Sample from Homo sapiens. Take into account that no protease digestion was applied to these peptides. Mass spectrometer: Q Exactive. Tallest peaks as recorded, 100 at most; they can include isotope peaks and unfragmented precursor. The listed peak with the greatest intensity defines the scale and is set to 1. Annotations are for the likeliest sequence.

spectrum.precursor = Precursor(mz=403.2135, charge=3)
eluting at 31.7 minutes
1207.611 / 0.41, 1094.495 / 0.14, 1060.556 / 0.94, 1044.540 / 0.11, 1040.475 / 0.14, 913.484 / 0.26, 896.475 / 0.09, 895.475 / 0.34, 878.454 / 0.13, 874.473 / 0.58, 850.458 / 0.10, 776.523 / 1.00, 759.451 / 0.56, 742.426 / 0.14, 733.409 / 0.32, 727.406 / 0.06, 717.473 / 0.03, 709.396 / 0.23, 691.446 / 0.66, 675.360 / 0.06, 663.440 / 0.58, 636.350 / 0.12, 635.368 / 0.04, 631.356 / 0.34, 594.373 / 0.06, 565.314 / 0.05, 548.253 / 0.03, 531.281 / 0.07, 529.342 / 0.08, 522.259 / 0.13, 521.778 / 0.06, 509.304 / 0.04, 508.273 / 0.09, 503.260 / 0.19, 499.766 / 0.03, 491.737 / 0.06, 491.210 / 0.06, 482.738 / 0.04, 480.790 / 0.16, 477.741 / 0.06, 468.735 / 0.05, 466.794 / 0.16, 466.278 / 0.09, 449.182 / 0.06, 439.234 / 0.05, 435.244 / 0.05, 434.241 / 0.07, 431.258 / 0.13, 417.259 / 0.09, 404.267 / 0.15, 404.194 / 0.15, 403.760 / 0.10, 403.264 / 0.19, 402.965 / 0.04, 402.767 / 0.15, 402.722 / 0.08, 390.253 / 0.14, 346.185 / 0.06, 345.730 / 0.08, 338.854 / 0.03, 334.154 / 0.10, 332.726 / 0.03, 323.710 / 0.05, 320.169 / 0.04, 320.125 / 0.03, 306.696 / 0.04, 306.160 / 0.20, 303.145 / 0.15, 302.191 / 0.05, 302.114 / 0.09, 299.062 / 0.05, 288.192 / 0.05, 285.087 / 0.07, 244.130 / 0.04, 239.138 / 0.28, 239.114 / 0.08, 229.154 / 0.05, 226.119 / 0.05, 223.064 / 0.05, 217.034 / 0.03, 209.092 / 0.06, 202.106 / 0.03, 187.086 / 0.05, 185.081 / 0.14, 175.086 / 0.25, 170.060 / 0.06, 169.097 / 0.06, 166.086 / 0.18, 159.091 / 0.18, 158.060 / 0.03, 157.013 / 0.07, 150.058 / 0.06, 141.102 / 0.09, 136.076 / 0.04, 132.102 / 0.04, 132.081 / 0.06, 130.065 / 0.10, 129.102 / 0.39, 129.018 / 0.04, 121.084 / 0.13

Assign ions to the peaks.
166.086	y1+
303.145	y2+
503.260	y4+
631.356	y5+
759.451	y6+
874.473	y7+
1060.556	y8+
334.154	b2+
449.182	b3+
521.778	b8++
742.426	y6-NH3+
306.160	a2+
466.278	int(KVTH)
159.091	immonium W

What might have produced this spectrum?
FWDKKVTHF 0.99

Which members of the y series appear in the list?
y1, y2, y4, y5, y6, y7 and y8.

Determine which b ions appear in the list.
b2, b3 and b8.

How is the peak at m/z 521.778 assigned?
The identity of the m/z 521.778 peak is b8++: the first 8 residues (FWDKKVTH), charge 2+.